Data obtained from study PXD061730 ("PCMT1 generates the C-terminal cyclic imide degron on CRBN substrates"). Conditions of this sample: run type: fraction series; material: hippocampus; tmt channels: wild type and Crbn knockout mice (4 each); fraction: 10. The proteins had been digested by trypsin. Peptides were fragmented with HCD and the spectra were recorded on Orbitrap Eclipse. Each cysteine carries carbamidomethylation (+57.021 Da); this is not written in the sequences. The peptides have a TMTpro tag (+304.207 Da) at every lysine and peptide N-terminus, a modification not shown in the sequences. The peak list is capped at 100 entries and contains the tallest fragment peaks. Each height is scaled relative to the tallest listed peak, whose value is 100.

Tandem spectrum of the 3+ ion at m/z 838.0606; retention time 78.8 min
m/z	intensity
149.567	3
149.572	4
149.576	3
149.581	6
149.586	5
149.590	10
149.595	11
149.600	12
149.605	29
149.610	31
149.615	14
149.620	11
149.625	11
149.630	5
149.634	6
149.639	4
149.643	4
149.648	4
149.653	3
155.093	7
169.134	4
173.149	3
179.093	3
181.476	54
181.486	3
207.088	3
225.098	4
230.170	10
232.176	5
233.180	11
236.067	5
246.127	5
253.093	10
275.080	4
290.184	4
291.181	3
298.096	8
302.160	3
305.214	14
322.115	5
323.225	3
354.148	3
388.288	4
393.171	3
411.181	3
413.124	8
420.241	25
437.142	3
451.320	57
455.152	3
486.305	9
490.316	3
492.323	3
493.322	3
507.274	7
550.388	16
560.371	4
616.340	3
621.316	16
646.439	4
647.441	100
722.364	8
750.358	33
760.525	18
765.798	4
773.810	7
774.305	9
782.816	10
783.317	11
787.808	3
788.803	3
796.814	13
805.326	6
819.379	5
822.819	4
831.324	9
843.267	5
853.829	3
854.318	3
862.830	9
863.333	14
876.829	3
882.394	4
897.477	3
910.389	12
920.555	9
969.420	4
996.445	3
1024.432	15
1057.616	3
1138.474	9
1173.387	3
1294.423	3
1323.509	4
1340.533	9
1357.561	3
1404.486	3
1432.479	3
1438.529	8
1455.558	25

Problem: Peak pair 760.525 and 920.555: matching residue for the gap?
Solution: The separation is 160.030, consistent with cysteine (C) with carbamidomethylation at residue mass 160.031.

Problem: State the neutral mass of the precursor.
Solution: Multiplying (m/z − 1.00728) by 3 gives a neutral mass of 2511.160 Da.

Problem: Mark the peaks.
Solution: 451.320 [y1+], 550.388 [y2+], 647.441 [y3+], 760.525 [y4+], 920.555 [y5+], 1057.616 [y6+], 420.241 [b1+], 507.274 [b2+], 621.316 [b3+], 750.358 [b4+], 910.389 [b5+], 1024.432 [b6+], 1138.474 [b7+], 1340.533 [b9+], 1455.558 [b10+], 796.814 [b11++], 876.829 [b12++], 1323.509 [b9-NH3+], 1438.529 [b10-NH3+], 787.808 [b11-H2O++], 722.364 [a4+], 882.394 [a5+], 225.098 [DH-CO internal], 253.093 [DH internal], 275.080 [CN internal], 298.096 [HC internal], 411.181 [HCL internal], 413.124 [DHC internal], 455.152 [SDDH internal], 305.214 [whole tag]

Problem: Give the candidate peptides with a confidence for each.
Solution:
1) DSNECNNSDDHCLPVK | confident, 99%